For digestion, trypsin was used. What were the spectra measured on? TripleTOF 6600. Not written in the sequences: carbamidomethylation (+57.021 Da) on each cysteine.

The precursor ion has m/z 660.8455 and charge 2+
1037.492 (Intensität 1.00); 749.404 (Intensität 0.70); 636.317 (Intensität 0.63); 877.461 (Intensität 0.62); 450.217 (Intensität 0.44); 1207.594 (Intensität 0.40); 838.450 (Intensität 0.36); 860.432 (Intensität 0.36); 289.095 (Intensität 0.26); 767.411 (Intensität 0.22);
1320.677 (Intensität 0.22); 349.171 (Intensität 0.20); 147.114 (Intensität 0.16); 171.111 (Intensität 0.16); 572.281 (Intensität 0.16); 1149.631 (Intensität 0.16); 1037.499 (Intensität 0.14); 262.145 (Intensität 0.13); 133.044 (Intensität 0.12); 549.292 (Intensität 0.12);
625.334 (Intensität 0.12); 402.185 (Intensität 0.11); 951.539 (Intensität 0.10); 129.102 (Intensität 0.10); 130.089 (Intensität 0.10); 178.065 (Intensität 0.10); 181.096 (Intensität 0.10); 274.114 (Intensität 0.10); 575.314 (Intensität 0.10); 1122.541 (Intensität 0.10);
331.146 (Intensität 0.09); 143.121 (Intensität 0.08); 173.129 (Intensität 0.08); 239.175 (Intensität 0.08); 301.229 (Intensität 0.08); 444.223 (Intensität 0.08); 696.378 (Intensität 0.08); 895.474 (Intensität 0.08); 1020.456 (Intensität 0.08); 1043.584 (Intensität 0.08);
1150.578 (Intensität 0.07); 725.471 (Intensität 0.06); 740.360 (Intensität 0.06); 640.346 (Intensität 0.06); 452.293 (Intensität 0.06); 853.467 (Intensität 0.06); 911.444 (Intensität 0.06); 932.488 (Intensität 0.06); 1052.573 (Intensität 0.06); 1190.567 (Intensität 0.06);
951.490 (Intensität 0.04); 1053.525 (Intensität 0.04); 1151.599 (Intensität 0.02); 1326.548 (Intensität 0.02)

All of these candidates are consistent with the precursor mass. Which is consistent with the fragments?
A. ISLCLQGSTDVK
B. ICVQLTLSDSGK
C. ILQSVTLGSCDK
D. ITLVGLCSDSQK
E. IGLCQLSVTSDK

IGLCQLSVTSDK, choice E.

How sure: 99%
What each peak is:
- 129.102: y1-H2O
- 133.044: immonium C(cam)
- 143.121: a2
- 147.114: y1
- 171.111: b2
- 262.145: y2
- 289.095: CQ internal
- 349.171: y3
- 444.223: b4
- 450.217: y4
- 549.292: y5
- 572.281: b5
- 636.317: y6
- 749.404: y7
- 853.467: b8-H2O
- 860.432: y8-NH3
- 877.461: y8
- 1020.456: y9-NH3
- 1037.492: y9
- 1150.578: y10
- 1190.567: y11-NH3
- 1207.594: y11
- 1320.677: precursor